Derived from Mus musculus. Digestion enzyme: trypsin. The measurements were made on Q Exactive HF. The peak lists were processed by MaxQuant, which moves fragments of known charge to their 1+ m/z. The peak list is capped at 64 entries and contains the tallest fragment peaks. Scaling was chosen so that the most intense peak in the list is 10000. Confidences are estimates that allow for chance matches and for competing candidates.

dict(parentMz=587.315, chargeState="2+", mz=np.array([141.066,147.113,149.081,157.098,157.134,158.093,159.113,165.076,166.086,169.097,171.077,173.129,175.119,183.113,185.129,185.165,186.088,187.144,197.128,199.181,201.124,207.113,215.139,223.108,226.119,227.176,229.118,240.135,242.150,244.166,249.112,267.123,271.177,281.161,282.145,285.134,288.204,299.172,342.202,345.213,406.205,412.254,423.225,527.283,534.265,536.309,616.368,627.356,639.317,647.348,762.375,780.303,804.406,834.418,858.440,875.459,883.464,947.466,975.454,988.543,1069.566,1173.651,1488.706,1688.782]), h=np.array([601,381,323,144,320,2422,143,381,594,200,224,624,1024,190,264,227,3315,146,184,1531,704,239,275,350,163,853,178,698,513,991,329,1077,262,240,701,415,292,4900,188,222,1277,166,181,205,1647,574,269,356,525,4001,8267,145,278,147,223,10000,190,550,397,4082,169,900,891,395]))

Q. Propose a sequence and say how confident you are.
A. NALLDIQSSGR
Reliability: almost certain

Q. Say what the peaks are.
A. 175.119: y1 | 406.205: y4 | 534.265: y5 | 647.348: y6 | 762.375: y7 | 875.459: y8 | 988.543: y9 | 186.088: b2 | 299.172: b3 | 412.254: b4 | 527.283: b5 | 858.440: y8-NH3 | 281.161: b3-H2O | 282.145: b3-NH3 | 158.093: a2 | 271.177: a3 | 157.134: int AL-CO | 185.129: int AL | 199.181: int LL-CO | 201.124: int LD-CO | 227.176: int LL | 229.118: int LD | 242.150: int IQ | 342.202: int LLD

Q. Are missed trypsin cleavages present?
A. No site was missed.

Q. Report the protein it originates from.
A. Eukaryotic translation initiation factor 3 subunit C (Eif3c, Q8R1B4), residues 629 to 639.

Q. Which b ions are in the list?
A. b2, b3, b4 and b5.